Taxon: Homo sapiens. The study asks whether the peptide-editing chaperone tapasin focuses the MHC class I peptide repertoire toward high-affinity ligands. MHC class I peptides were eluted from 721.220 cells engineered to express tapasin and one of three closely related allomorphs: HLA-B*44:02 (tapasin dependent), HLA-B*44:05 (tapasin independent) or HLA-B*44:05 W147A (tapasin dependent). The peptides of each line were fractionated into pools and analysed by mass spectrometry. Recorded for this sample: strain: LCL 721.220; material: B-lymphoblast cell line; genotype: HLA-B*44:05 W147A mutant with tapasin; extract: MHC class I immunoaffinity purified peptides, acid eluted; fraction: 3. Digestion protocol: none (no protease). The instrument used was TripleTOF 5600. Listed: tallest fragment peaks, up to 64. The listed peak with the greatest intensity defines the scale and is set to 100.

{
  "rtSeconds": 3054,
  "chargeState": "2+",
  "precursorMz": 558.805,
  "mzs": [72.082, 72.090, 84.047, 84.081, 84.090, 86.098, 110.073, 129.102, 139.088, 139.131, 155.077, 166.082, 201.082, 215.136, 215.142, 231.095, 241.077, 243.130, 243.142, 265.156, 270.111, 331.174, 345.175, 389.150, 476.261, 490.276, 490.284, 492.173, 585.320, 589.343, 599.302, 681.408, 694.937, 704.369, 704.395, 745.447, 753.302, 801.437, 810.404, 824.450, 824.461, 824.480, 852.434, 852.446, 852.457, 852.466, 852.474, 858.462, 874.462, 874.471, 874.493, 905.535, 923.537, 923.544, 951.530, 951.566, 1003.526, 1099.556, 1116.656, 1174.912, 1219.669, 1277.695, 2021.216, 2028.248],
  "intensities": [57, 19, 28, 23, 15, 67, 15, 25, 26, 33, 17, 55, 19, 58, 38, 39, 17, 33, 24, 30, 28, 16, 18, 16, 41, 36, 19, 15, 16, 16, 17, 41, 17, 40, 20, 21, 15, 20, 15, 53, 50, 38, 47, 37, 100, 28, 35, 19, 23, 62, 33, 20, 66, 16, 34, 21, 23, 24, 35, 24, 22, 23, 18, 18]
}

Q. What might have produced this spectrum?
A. LEEGRGPLVF
Estimated confidence: 0.99

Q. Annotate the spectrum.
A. [(166.082, "y(1)+"), (265.156, "y(2)+"), (745.447, "y(7)+"), (874.471, "y(8)+"), (1003.526, "y(9)+"), (243.130, "b(2)+"), (585.320, "b(5)+"), (852.457, "b(8)+"), (951.530, "b(9)+"), (476.261, "b(9)++"), (215.142, "a(2)+"), (824.461, "a(8)+"), (923.537, "a(9)+"), (72.082, "V immonium"), (84.047, "E-H2O immonium"), (86.098, "L/I immonium")]

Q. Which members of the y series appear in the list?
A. y1, y2, y7, y8 and y9.

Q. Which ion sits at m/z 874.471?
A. m/z 874.471 represents y(8)+, namely the last 8 residues (EGRGPLVF), charge 1+.